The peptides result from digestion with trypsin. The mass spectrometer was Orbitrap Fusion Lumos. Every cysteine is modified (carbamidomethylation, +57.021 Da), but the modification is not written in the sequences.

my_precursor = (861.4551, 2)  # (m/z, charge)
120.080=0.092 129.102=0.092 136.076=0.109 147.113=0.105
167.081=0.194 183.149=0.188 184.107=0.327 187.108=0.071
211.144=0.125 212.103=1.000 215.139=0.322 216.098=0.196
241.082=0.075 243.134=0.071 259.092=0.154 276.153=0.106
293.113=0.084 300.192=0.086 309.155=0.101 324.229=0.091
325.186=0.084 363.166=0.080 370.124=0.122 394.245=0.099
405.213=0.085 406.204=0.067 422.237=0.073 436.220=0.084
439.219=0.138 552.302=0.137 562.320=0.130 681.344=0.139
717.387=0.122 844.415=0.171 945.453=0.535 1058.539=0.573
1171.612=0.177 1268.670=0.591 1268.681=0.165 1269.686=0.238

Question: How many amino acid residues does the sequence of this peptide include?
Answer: Residue count: 14.

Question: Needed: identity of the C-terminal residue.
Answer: The residue is lysine (K).

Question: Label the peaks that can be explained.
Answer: 147.113 [y1 +K], 276.153 [y2 +E], 439.219 [y3 +Y], 552.302 [y4 +L], 681.344 [y5 +E], 844.415 [y6 +Y], 945.453 [y7 +T], 1058.539 [y8 +L], 1171.612 [y9 +L], 1268.681 [y10 +P], 243.134 [b2 +EL], 129.102 [y1-H2O], 436.220 [b4-H2O], 215.139 [a2], 309.155 [int(PNP)], 324.229 [int(PLL)], 325.186 [int(LPN)], 422.237 [int(LPNP)], 136.076 [Y immonium], 1269.686 [y10 isotope]

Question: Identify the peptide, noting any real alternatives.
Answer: ELPNPLLTYELYEK - 0.99

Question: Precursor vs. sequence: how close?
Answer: The error is +1.9 ppm, given a calculated m/z of 861.4535.

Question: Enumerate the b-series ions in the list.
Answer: b2.

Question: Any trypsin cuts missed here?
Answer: Zero.